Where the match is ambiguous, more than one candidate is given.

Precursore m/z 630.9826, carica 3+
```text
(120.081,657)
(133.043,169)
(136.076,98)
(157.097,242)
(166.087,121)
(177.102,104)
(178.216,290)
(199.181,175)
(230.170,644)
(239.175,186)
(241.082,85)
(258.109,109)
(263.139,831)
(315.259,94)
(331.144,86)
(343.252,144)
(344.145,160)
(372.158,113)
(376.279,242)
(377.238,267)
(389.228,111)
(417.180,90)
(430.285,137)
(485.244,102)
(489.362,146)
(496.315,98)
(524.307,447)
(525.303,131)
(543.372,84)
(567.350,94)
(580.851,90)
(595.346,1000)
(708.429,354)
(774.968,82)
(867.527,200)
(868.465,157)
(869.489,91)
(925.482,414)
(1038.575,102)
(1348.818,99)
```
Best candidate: (+229.16)-FFAIC(+57.02)GLQEGFEPF
Estimated confidence: 99%
Mods: a TMT 6/10/11-plex tag on the N-terminus and carbamidomethylation on C5 | Molecular formula: C88[13C]4H128N17[15N]O23S | Precursor mass error: +1.8 ppm | Intensity explained: 63% | Protein: Ryanodine receptor 1 (Ryr1, E9PZQ0) | Protein's organism: Mus musculus | Precursor neutral mass: 1889.926 Da | Termini: one end was not made by the enzyme | Residues whose order the peaks leave open: Q8-E12
Peak annotations: 120.081 = immonium F, 133.043 = immonium C(cam), 166.087 = y(1)+, 230.170 = whole tag, 258.109 = QE internal, 263.139 = y(2)+, 331.144 = IC(+57.02)G internal, 377.238 = b(1)+, 496.315 = a(2)+, 524.307 = b(2)+, 567.350 = a(3)+, 595.346 = b(3)+, 708.429 = b(4)+, 868.465 = b(5)+, 925.482 = b(6)+, 1038.575 = b(7)+

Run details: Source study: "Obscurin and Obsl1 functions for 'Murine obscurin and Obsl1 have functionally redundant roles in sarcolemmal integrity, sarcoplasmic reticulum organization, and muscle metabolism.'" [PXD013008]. Biological source: Mus musculus. The sample: run type: fraction series; material: soleus muscle. Digested with trypsin. These are HCD spectra acquired on LTQ Orbitrap Elite.